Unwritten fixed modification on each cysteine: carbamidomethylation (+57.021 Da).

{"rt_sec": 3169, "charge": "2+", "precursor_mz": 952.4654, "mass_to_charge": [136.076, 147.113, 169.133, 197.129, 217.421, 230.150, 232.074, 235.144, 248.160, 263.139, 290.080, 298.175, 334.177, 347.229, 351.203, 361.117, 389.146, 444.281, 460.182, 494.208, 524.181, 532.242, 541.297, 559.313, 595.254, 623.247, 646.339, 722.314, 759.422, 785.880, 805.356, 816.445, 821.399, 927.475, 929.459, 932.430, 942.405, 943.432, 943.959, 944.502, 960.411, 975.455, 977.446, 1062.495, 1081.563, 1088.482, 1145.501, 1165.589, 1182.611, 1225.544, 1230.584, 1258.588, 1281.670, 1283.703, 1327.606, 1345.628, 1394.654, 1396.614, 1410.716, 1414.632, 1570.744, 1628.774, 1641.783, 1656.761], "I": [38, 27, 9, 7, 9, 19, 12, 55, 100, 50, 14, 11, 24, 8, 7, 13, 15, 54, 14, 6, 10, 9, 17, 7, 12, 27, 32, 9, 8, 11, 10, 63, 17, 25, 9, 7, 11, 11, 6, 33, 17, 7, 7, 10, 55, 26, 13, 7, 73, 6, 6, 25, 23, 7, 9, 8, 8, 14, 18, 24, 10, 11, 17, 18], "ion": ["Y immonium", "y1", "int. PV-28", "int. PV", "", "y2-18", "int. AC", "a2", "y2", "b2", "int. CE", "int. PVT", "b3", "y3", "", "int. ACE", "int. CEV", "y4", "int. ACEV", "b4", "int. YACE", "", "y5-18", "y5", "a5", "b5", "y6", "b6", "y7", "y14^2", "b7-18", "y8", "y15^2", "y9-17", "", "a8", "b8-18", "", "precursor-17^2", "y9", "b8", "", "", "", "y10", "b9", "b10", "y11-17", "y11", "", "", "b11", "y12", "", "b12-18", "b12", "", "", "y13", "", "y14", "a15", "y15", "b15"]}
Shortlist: {"VYACEVTHQGLSS[+27.9949]PVTK": "fairly confident, 90%"}
Chemical formula: C82H130N22O28S; Mass error: +0.9 ppm; Share of listed intensity explained: 89%; Observed mass: 1902.916 Da

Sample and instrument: The sample was sourced from Homo sapiens. Sample details: material: wound fluid; clinical group: fingertip amputation wound; treatment: silicone finger cap. Digestion of the proteins employed trypsin. MS instrument: Q Exactive HF.